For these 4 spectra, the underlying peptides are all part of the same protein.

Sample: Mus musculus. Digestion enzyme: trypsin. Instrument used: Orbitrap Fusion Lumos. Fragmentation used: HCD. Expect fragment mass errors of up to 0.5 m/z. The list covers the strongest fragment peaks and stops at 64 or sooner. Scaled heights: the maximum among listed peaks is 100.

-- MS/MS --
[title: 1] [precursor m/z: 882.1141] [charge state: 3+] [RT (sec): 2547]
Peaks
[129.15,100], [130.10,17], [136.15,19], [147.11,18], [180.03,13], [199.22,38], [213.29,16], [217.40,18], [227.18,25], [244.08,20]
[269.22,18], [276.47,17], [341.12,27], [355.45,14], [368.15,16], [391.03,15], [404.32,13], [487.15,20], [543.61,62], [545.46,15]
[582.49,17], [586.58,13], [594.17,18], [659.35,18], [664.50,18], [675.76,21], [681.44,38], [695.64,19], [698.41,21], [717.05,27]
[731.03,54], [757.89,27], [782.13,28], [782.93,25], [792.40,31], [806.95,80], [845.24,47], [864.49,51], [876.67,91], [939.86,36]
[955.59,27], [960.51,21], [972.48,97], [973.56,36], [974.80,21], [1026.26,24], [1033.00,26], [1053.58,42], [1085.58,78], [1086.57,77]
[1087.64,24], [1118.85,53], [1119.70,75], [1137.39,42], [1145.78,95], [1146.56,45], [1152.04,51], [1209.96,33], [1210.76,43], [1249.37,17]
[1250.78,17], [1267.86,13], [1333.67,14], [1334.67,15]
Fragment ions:
  147.11 y1
  404.32 y3
  681.44 y5
  972.48 y7
  1085.58 y8
  1145.78 y20^2
  1209.96 y21^2
  806.95 y21^3
  227.18 b2
  698.41 b7
  960.51 b9
  695.64 b13^2
  731.03 b14^2
  129.15 y1-H2O
  792.40 y6-NH3
  199.22 a2
  543.61 y13^3 or y8^2
  136.15 Y immonium
  973.56 y7 iso1
Likeliest peptide: ILKGQGTFDGEENAVLYQNYKEK
Assignment confidence: very strong
Runners-up: none close

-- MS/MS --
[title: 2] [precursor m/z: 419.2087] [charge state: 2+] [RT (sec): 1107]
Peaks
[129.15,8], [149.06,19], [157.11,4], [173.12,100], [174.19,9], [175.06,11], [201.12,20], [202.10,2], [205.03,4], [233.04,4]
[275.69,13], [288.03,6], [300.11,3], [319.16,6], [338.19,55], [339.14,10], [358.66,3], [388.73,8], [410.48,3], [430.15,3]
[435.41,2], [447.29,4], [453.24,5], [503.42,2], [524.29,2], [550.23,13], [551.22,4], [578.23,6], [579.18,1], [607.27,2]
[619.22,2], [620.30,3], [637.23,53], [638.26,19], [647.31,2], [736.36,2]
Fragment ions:
  175.06 y1
  338.19 y2
  453.24 y3
  550.23 y4
  275.69 y4^2
  637.23 y5
  319.16 y5^2
  736.36 y6
  201.12 b2
  288.03 b3
  157.11 y1-H2O
  619.22 y5-H2O
  620.30 y5-NH3
  173.12 a2
  551.22 y4 iso1
  638.26 y5 iso1
Likeliest peptide: TVSPDYR
Assignment confidence: very strong
Runners-up: none close

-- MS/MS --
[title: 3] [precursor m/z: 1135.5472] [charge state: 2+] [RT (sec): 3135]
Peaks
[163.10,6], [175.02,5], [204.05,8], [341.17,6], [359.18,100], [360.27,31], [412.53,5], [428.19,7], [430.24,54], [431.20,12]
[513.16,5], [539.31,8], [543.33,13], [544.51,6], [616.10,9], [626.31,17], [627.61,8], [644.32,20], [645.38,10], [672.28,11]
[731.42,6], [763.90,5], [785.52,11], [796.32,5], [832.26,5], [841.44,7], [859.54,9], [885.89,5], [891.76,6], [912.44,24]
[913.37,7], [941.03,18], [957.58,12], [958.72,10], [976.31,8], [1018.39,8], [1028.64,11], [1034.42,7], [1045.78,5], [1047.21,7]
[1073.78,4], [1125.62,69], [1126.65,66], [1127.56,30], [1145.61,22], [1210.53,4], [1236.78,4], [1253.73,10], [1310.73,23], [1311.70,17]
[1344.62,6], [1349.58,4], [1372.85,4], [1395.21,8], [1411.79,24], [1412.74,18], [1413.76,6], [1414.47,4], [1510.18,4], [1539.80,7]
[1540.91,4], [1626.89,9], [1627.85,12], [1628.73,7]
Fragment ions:
  359.18 y3
  543.33 y5
  672.28 y6
  785.52 y7
  957.58 y9
  1028.64 y10
  1125.62 y11
  1253.73 y12
  627.61 y12^2
  1310.73 y13
  1411.79 y14
  1539.80 y15
  1626.89 y16
  912.44 y18^2
  644.32 b7
  731.42 b8
  859.54 b9
  1145.61 b12
  341.17 y3-H2O
  1236.78 y12-NH3
  626.31 b7-H2O
  841.44 b9-H2O
  430.24 y4 or b5-H2O
  360.27 y3 iso1
  544.51 y5 iso1
  645.38 b7 iso1
  1311.70 y13 iso1
  1412.74 y14 iso1
  1540.91 y15 iso1
Likeliest peptide: TDSSGPVSQTGQPAGDLELAPSR
Assignment confidence: very strong
Runners-up: none close

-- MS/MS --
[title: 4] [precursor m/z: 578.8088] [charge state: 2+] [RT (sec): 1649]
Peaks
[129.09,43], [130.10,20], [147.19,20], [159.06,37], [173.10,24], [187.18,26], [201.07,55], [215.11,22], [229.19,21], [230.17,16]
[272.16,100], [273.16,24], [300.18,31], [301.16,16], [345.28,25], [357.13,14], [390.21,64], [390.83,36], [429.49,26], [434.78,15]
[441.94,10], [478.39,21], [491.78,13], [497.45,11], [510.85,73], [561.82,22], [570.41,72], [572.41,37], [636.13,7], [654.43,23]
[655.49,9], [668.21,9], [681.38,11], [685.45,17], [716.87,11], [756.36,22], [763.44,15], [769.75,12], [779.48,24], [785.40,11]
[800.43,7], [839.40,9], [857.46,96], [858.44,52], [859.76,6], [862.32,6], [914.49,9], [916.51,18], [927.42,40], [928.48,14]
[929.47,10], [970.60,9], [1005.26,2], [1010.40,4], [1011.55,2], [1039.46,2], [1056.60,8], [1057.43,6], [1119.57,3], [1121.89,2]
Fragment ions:
  147.19 y1
  572.41 y6
  685.45 y7
  756.36 y8
  857.46 y9
  429.49 y9^2
  970.60 y10
  300.18 b2
  779.48 b7
  390.21 b7^2
  1010.40 b10
  129.09 y1-H2O
  187.18 y2-NH3
  272.16 a2
  858.44 y9 iso1
  1011.55 b10 iso1
Likeliest peptide: WITALGHSSGK
Assignment confidence: very strong
Runners-up: none close

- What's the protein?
  Rho guanine nucleotide exchange factor 26 (Arhgef26, D3YYY8).

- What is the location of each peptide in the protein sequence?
  TVSPDYR (95-101), TDSSGPVSQTGQPAGDLELAPSR (178-200), ILKGQGTFDGEENAVLYQNYKEK (362-384), WITALGHSSGK (771-781).

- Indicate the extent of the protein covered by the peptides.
  That is 64 of 869 residues, so 7%.